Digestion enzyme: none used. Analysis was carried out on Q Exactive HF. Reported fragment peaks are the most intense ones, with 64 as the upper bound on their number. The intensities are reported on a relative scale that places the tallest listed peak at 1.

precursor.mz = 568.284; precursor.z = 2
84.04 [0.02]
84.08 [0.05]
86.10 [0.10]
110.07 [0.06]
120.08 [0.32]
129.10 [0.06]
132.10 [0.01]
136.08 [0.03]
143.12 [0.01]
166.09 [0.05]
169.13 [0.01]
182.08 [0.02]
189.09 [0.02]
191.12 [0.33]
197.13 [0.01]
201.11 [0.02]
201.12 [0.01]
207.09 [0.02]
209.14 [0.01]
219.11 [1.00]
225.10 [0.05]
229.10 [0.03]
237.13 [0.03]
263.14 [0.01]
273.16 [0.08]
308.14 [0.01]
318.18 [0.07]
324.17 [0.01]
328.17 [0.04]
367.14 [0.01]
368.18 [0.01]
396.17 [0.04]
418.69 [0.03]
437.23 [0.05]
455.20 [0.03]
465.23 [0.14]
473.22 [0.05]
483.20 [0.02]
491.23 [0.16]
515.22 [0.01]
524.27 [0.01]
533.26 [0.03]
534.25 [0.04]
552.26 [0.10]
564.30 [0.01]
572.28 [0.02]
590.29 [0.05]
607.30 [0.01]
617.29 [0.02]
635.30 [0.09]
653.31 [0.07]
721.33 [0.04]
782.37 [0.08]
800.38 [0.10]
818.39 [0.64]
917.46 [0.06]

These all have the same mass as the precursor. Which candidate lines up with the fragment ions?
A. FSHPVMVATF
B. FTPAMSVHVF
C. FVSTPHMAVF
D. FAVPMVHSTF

Candidate D: FAVPMVHSTF.

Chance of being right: 99%
Annotation: y1 +F = 166.09; y4 +HST = 491.23; y5 +V = 590.29; y6 +M = 721.33; y7 +P = 818.39; y8 +V = 917.46; b2 +FA = 219.11; b3 +V = 318.18; y4-H2O = 473.22; y5-H2O = 572.28; y7-H2O = 800.38; a2 = 191.12; int(VP-CO) = 169.13; int(ST) = 189.09; int(VP) = 197.13; int(PM-CO) = 201.11; int(HS-H2O) = 207.09; int(VH-CO) = 209.14; int(HS) = 225.10; int(PM) = 229.10; int(VH) = 237.13; int(VHS) = 324.17; int(VPM) = 328.17; int(MVH) = 368.18; int(MVHS) = 455.20; int(PMVH) = 465.23; int(PMVHS) = 552.26; int(PMVHST) = 653.31; imm H = 110.07; imm F = 120.08